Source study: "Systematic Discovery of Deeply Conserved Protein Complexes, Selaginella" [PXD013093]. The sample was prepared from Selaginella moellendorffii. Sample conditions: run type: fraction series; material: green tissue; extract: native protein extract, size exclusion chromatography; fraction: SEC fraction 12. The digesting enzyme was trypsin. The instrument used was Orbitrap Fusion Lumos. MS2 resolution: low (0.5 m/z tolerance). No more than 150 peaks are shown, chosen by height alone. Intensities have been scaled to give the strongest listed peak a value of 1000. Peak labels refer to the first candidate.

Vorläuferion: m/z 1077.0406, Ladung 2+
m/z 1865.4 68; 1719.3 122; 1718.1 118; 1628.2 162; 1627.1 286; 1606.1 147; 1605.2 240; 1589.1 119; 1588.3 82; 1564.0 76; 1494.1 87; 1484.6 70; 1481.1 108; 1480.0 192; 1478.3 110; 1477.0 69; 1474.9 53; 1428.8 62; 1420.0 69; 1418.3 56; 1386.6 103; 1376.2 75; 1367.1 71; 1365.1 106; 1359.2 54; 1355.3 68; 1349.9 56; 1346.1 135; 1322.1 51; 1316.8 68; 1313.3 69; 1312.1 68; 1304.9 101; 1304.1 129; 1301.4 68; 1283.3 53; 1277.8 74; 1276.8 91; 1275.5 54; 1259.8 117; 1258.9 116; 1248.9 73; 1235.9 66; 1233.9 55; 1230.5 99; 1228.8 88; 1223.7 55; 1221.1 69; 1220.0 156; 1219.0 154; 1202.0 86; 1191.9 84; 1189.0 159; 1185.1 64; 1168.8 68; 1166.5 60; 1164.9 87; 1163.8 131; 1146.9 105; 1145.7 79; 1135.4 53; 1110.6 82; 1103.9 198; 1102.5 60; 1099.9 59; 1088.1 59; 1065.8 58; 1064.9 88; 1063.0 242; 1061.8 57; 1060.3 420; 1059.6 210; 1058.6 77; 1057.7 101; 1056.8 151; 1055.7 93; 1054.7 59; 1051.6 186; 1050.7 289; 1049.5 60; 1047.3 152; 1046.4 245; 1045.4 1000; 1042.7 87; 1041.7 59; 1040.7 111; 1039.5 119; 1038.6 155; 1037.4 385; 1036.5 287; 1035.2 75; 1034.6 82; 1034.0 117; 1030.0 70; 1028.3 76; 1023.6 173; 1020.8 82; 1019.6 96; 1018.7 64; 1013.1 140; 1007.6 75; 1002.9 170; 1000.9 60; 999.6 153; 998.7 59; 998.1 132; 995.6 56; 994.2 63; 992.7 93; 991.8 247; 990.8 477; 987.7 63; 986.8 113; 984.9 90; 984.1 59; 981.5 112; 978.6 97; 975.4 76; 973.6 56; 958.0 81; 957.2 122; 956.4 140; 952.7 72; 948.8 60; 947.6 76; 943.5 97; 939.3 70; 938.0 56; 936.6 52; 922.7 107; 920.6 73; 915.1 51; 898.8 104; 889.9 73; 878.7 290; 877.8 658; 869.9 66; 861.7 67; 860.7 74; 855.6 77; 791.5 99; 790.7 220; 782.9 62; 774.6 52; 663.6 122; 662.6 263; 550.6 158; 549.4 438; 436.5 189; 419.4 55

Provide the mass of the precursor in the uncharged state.
Result 2152.067 Da; calc: (m/z − 1.00728) × 2.

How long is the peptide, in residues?
Residues: 18.

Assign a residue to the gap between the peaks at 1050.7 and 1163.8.
The distance between the peaks is 113.1, which fits the residue mass of leucine or isoleucine (L/I), 113.1.

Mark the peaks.
- 419.4: y3-NH3
- 436.5: y3
- 549.4: y4
- 550.6: y4 iso1
- 662.6: y5
- 663.6: y5 iso1
- 790.7: y6
- 791.5: y6 iso1
- 860.7: y7-NH3
- 877.8: y7
- 878.7: y7 iso1
- 990.8: y8
- 991.8: y8 iso1
- 1050.7: b9
- 1051.6: b9 iso1
- 1103.9: y9
- 1145.7: b10-H2O
- 1163.8: b10
- 1164.9: b10 iso1
- 1219.0: y10
- 1258.9: b11-H2O
- 1259.8: b11-NH3
- 1276.8: b11
- 1277.8: b11 iso1
- 1474.9: b13-NH3
- 1480.0: y12
- 1481.1: y12 iso1
- 1605.2: b14
- 1606.1: b14 iso1
- 1627.1: y13
- 1628.2: y13 iso1
- 1718.1: b15
- 1719.3: b15 iso1

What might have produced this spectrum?
LQDGIM(ox)NM(ox)DILSQILFNR
Probability correct: 99%